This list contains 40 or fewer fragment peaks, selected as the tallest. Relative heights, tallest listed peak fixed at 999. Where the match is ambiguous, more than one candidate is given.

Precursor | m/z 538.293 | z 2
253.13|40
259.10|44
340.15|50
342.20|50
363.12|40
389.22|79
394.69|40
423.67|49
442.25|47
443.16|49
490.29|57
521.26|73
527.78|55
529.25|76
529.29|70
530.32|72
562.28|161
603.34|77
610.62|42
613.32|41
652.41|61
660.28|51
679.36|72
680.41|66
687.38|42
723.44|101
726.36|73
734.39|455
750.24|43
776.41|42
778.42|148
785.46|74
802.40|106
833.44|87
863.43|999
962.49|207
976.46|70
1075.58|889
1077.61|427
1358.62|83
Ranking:
1) IVEMK[+86.0368]DVR (0.90)
PTMs: hydroxyisobutyrylation on K5 | Molecular formula: C46H82N12O15S | Calculated monoisotopic mass: 1074.5743 Da | Intensity explained: 56% | Protein match: Neutral amino acid transporter B(0) (Slc1a5, P51912) | Protein's organism: Mus musculus | Neutral mass: 1074.571 Da
Assignments:
* 342.20 = b3
* 389.22 = y3
* 529.29 = p-H2O^2+
* 603.34 = y4
* 687.38 = b5
* 734.39 = y5
* 802.40 = b6
* 863.43 = y6
* 962.49 = y7
* 1075.58 = p

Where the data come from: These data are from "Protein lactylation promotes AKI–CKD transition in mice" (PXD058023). The sample was taken from Mus musculus. Experimental condition: material: kidney. Proteolysis was carried out with trypsin. Acquisition was done on timsTOF Pro. Fragment m/z values are singly charged equivalents where a charge could be assigned, and as recorded otherwise.